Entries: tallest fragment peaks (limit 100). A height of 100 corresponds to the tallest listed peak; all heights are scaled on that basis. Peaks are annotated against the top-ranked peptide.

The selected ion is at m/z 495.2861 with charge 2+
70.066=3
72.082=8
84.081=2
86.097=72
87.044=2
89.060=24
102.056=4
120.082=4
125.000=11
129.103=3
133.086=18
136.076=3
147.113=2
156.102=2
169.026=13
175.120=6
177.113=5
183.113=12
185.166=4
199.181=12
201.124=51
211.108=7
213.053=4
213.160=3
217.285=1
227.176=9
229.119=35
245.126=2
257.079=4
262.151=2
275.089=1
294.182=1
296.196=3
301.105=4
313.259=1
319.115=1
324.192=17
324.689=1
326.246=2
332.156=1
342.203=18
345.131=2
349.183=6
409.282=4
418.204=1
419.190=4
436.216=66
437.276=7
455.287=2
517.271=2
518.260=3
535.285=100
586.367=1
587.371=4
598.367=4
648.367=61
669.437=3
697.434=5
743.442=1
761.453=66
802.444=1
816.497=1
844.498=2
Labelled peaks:
m/z 175.12: y1+
m/z 262.15: y2+
m/z 349.18: y3+
m/z 436.22: y4+
m/z 535.29: y5+
m/z 648.37: y6+
m/z 324.69: y6++
m/z 761.45: y7+
m/z 229.12: b2+
m/z 342.20: b3+
m/z 455.29: b4+
m/z 245.13: y2-NH3+
m/z 332.16: y3-NH3+
m/z 418.20: y4-H2O+
m/z 419.19: y4-NH3+
m/z 517.27: y5-H2O+
m/z 518.26: y5-NH3+
m/z 743.44: y7-H2O+
m/z 211.11: b2-H2O+
m/z 324.19: b3-H2O+
m/z 437.28: b4-H2O+
m/z 102.06: a1+
m/z 201.12: a2+
m/z 185.17: int(VL-CO)
m/z 199.18: int(LL-CO)
m/z 213.16: int(VL)
m/z 227.18: int(LL)
m/z 326.25: int(VLL)
m/z 72.08: imm(V)
m/z 86.10: imm(L/I)
Ranked matches:
* EVLLVSSSR	99%
Molecular formula: C42H76N12O15; Precursor mass error: +2.4 ppm; Intensity explained: 79%; Bond coverage: 7 of 8; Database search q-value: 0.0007; Residues whose order the peaks leave open: E1-V2

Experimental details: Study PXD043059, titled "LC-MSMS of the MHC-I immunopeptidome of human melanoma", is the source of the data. Derived from Homo sapiens. Experimental condition: extract: MHC class I immunoprecipitated peptides. Enzyme field: none; sample not digested. MS/MS acquired on orbitrap.